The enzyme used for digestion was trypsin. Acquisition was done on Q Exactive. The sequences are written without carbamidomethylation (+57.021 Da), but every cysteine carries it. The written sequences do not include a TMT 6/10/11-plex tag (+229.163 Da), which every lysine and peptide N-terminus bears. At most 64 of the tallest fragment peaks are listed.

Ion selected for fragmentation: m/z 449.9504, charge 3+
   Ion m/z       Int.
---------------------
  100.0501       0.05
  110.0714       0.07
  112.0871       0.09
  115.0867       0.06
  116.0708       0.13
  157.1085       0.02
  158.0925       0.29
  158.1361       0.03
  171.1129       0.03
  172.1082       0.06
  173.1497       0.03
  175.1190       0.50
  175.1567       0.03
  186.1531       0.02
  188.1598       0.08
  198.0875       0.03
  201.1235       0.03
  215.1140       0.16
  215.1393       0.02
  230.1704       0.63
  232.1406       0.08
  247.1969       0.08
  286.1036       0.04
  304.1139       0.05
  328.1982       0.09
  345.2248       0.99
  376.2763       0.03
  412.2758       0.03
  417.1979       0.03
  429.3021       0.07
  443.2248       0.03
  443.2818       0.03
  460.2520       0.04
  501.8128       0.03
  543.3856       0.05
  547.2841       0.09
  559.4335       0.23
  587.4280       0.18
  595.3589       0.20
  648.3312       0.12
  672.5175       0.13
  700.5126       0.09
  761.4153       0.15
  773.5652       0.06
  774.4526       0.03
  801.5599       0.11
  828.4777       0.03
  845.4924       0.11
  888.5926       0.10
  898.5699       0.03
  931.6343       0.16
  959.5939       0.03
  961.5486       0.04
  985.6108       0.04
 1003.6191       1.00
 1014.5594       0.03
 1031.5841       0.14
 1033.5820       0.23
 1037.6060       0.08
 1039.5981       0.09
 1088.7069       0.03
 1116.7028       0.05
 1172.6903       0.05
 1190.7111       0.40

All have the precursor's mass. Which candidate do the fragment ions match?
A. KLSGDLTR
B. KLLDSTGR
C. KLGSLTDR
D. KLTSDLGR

Pick D, KLTSDLGR.

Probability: 99%
Fragment assignments: R-17 immonium at 112.0871, y1-18 at 157.1085, y1-17 at 158.0925, internal LG at 171.1129, y1 at 175.1190, y2-17 at 215.1140, internal LT at 215.1393, whole tag at 230.1704, y2 at 232.1406, internal TSD-18 at 286.1036, internal TSD at 304.1139, y3-17 at 328.1982, y3 at 345.2248, internal LTSD at 417.1979, y4-17 at 443.2248, y4 at 460.2520, y5 at 547.2841, a1 at 559.4335, b1 at 587.4280, y6 at 648.3312, a2 at 672.5175, b2 at 700.5126, y7 at 761.4153, a3 at 773.5652, b3 at 801.5599, b4 at 888.5926, b5-18 at 985.6108, b5 at 1003.6191, a6 at 1088.7069, b6 at 1116.7028